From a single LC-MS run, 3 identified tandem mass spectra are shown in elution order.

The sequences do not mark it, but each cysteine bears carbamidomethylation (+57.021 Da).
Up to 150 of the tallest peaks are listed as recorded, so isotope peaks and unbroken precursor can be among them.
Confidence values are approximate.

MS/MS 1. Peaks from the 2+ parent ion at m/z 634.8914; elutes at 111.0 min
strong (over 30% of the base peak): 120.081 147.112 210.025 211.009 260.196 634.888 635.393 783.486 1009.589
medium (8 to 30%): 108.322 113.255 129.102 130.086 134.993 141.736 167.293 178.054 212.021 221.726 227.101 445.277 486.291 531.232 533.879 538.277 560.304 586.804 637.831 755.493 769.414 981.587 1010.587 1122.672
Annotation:
ion	m/z
p^2	634.888
b9	1009.589
b7	783.486
p^2 isotope	635.393
y2	260.196
y1	147.112
y4	486.291
b10	1122.672
y1-18	129.102
a7	755.493
a9	981.587
b9 isotope	1010.587
y1-17	130.086
Potential peptides:
1) MIRVGLLPELK	probable
PTMs: none | Observed mass: 1267.768 Da | Residues the ladder does not order: M1-L7, P8-E9

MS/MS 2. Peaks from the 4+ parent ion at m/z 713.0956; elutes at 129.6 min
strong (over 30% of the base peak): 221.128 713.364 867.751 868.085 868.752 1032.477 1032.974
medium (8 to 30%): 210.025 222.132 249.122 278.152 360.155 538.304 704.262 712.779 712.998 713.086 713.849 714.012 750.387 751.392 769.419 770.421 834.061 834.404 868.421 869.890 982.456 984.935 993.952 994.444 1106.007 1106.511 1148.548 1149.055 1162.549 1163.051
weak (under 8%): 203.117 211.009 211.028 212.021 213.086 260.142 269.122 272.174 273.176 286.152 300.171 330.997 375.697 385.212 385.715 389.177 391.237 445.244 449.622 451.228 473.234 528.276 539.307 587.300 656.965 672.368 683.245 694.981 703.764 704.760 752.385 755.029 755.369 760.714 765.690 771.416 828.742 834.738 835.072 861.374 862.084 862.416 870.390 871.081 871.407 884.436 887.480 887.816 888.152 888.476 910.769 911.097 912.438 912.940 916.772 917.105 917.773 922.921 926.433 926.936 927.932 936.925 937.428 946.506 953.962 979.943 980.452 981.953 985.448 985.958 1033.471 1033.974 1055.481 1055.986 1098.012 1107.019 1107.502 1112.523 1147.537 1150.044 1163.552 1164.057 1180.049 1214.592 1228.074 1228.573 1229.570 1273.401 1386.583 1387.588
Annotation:
ion	m/z
a2	221.128
y22^3 isotope	868.085
y22^3	867.751
y6	750.387
y2	278.152
y21^3	834.061
b2	249.122
b17^2	993.952
y4	538.304
a2 isotope	222.132
b17-18^2	984.935
y6 isotope	751.392
PDF internal	360.155
y22^3 2nd isotope	868.421
y23^3 isotope	917.105
b8-17	937.428
PD internal	213.086
y19^3	760.714
y3	391.237
y23^3	916.772
y2-18	260.142
b16^2	936.925
b20-18^2	1147.537
y6^2	375.697
y4 isotope	539.307
b4-18	389.177
RE internal	286.152
Potential peptides:
1) TFTGYPMREMRPGYGQNLPDFIMK	probable
PTMs: none | Observed mass: 2848.353 Da | Residues the ladder does not order: G4-Y5, P6-Q16, P19-D20, M23-K24

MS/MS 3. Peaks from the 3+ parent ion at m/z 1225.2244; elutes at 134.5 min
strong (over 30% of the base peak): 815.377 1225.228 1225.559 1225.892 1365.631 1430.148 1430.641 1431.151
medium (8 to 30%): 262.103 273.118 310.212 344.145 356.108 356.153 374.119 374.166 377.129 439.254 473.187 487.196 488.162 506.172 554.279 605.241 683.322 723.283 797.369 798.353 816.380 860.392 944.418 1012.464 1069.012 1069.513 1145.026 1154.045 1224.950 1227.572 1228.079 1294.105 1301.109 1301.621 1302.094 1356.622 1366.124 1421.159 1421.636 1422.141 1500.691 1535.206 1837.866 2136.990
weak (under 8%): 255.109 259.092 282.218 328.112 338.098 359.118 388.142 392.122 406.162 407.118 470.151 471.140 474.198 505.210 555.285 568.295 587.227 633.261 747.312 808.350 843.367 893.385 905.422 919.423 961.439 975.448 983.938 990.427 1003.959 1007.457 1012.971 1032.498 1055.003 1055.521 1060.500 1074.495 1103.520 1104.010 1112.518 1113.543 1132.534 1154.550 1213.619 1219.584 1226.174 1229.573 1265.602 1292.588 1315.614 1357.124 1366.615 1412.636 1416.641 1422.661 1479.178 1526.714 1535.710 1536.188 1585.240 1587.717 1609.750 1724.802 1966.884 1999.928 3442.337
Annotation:
ion	m/z
p^3	1225.228
p^3 2nd isotope	1225.892
y7	815.377
b25^2	1430.148
p^3 isotope	1225.559
b25^2 isotope	1430.641
b24^2	1365.631
b25^2 2nd isotope	1431.151
PLVED internal	554.279
PLV internal	310.212
b25-17^2	1421.636
y4	506.172
b19^2	1069.012
b27^2	1535.206
b3	273.118
y3	377.129
y5	605.241
y7 isotope	816.380
b18^2	1012.464
PLVEDE internal	683.322
b23^2	1301.109
EPLV internal	439.254
b24^2 isotope	1366.124
b25-18^2	1421.159
y8	944.418
b25-17^2 isotope	1422.141
b19	2136.990
b4	374.166
VEDE internal	473.187
VED internal	344.145
b21-18^2	1154.045
b4-18	356.153
y2	262.103
y4-18	488.162
y7-18	797.369
y7-17	798.353
EDE-18 internal	356.108
b22-18^2	1227.572
EDE internal	374.119
b16	1837.866
b13	1500.691
b23^2 isotope	1301.621
b24-18^2	1356.622
b5-18	487.196
b19^2 isotope	1069.513
b8	860.392
b22-18^2 isotope	1228.079
b24^2 2nd isotope	1366.615
b24-18^2 isotope	1357.124
b27^2 isotope	1535.710
EE internal	259.092
b20-18^2	1103.520
b23-17^2	1292.588
b20^2	1112.518
b17-17^2	975.448
y3-18	359.118
b18-17^2	1003.959
b27-17^2	1526.714
b21-18^2 isotope	1154.550
b3-18	255.109
b17	1966.884
b15	1724.802
y27^2	1585.240
b14	1587.717
b19-17^2	1060.500
b16^2	919.423
FEE internal	406.162
b17^2	983.938
b5	505.210
b6	633.261
b7	747.312
b8-17	843.367
b18^2 isotope	1012.971
b9-17	990.427
PLVED internal isotope	555.285
y5-18	587.227
b9	1007.457
Potential peptides:
1) NSATMQNLFNEHLSHIEGISTFEEEPLVEDEN	secure
PTMs: none | Observed mass: 3672.651 Da | Residues the ladder does not order: N1-A3, N10-L13, T21-E23, P26-L27, E31-N32

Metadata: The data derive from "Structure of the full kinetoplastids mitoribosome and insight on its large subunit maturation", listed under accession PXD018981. Species listed for the study: Leishmania tarentolae and Trypanosoma cruzi cruzi. The digestion used trypsin. Instrument of acquisition: Q Exactive.